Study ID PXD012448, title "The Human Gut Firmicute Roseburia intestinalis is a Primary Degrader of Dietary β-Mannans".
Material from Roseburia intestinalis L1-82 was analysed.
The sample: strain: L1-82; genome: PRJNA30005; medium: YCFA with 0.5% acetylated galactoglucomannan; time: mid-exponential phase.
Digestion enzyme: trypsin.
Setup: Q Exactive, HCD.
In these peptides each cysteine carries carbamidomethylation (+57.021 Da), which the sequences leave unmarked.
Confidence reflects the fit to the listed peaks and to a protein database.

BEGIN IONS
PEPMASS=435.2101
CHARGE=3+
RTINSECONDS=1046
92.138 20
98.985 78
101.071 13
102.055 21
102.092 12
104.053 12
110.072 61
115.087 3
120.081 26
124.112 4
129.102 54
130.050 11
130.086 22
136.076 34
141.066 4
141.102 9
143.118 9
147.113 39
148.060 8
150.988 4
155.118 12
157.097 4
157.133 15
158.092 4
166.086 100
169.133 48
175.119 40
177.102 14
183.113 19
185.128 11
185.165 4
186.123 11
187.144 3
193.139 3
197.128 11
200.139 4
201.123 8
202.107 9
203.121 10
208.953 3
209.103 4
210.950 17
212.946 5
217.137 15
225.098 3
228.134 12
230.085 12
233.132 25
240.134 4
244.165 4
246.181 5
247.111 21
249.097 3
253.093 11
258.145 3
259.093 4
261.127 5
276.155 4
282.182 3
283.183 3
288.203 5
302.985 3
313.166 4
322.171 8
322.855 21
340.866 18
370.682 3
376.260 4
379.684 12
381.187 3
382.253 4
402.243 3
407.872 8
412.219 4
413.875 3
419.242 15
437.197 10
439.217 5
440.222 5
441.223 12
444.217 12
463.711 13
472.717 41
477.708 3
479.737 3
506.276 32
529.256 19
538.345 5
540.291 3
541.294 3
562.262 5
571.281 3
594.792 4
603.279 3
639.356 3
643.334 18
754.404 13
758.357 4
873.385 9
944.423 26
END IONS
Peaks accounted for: 175.119 -> y1, 288.203 -> y2, 419.242 -> y3, 506.276 -> y4, 643.334 -> y5, 322.171 -> y5²⁺, 758.357 -> y6, 379.684 -> y6²⁺, 873.385 -> y7, 437.197 -> y7²⁺, 944.423 -> y8, 472.717 -> y8²⁺, 529.256 -> y9²⁺, 247.111 -> b2, 158.092 -> y1-NH3, 313.166 -> y5-H2O²⁺, 370.682 -> y6-H2O²⁺, 463.711 -> y8-H2O²⁺, 183.113 -> b2-CH4SO, 413.875 -> parent-CH4SO³⁺, 104.053 -> imm. M, 110.072 -> imm. H
Sequence: VM[Oxidation]IADDHSMIR (99%)
Modified residues: oxidation on M2
Elemental formula: C53H90N16O18S2
Explained intensity: 29%
Bonds covered: 9 of 10
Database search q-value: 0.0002
Protein match: Stage 0 sporulation protein A homolog (degU, C7GCL7)
Location: 5-15
Stretches of unproven order: V1-M2